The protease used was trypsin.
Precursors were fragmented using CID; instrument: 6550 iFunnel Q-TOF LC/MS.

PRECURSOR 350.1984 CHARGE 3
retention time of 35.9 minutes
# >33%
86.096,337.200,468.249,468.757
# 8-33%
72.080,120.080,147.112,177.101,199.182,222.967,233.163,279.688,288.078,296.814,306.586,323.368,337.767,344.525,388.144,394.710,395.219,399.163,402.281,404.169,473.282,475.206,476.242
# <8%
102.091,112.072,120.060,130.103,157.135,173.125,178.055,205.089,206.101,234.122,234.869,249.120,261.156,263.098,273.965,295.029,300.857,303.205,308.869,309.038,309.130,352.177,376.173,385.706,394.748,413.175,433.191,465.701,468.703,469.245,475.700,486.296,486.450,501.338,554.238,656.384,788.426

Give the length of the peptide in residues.
It contains 9 residues.

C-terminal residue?
Residue: arginine (R).

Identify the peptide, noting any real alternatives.
LFDDGVVKR [98%]

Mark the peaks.
immonium L/I = 86.096, y8 2+ = 468.249, y6 2+ = 337.200, immonium F = 120.080, y7 2+ = 394.710, y5 2+ = 279.688, immonium V = 72.080, a2 = 233.163, parent-NH3 3+ = 344.525, y3 = 402.281, y7-H2O 2+ = 385.706, y6-NH3 = 656.384, y7 = 788.426, b2 = 261.156